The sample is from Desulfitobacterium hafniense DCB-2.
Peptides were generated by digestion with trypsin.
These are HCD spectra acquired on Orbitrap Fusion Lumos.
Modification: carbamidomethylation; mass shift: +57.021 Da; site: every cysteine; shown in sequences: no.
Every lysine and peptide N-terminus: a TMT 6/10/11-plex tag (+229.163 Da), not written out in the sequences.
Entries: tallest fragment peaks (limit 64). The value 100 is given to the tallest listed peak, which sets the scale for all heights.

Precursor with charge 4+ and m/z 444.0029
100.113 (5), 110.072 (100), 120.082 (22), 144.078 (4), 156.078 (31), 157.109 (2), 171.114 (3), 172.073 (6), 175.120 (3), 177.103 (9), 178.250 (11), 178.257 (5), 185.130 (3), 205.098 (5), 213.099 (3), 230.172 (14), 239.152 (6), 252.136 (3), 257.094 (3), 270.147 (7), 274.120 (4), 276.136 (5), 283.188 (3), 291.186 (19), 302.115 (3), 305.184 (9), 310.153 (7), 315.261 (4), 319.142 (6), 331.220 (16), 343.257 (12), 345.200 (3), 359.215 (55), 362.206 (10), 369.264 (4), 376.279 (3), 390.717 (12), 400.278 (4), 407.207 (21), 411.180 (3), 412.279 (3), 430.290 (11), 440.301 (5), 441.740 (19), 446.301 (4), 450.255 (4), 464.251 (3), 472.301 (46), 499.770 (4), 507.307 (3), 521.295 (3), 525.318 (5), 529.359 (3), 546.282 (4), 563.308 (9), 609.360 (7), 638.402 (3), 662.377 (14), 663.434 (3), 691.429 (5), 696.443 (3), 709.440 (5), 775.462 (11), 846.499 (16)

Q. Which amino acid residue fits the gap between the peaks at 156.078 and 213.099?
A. Gap of 57.021 observed, consistent with residue mass 57.021 for glycine (G).

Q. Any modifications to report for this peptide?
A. No modifications to list.

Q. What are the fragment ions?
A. {"Imm-H": 110.07, "b1": 359.22, "b2": 472.30, "y1": 156.08, "Imm-F": 120.08, "y4": 407.21, "y8": 846.50, "a1": 331.22, "whole tag": 230.17, "y6": 662.38, "b5^2+": 390.72, "y7": 775.46, "b4^2+": 362.21, "internal GF-CO": 177.10, "b3^2+": 305.18, "y5": 563.31, "y3": 310.15, "b3": 609.36, "internal NG": 172.07, "internal NGF": 319.14, "internal ALVR": 440.30, "internal GF": 205.10, "internal GFA": 276.14, "b7^2+": 499.77, "y5-NH3": 546.28, "internal LVR": 369.26, "internal NG-CO": 144.08, "y2": 213.10, "internal AL": 185.13, "internal PPG": 252.14, "b6^2+": 464.25}

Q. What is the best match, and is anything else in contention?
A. EIHNGFALVRPPGH (0.99)